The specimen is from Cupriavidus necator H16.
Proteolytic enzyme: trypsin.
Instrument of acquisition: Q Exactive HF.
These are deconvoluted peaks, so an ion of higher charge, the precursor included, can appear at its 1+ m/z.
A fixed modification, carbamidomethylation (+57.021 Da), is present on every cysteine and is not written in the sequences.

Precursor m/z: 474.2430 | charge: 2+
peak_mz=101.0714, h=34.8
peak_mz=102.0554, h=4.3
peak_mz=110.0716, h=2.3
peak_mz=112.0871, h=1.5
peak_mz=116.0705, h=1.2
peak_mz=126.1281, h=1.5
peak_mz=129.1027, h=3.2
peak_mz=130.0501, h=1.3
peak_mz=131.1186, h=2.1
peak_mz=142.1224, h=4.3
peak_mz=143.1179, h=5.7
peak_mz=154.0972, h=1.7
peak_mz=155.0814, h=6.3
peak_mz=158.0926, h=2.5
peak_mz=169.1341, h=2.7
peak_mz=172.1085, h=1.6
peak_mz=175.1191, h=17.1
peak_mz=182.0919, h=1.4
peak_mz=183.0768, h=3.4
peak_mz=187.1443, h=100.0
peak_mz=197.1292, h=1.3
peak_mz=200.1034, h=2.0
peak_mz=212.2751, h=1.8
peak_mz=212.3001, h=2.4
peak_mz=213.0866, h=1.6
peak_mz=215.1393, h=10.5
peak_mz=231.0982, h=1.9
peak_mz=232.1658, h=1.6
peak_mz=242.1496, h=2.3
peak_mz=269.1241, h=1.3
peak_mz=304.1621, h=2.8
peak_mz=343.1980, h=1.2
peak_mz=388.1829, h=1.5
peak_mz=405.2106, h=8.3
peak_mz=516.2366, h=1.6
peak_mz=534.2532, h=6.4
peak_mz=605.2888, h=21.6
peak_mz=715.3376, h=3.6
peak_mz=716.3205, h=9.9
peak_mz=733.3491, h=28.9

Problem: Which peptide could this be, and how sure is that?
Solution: TLQAETER
Estimated probability: 0.99
Other contenders: none close

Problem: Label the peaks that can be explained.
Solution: Q immonium at 101.0714 | E immonium at 102.0554 | R-17 immonium at 112.0871 | y1-17 at 158.0926 | int. QA-28 at 172.1085 | y1 at 175.1191 | a2 at 187.1443 | b2-18 at 197.1292 | int. QA at 200.1034 | int. ET-18 at 213.0866 | b2 at 215.1393 | int. ET at 231.0982 | int. LQ at 242.1496 | y2 at 304.1621 | b3 at 343.1980 | y3-17 at 388.1829 | y3 at 405.2106 | y4-18 at 516.2366 | y4 at 534.2532 | y5 at 605.2888 | y6-18 at 715.3376 | y6-17 at 716.3205 | y6 at 733.3491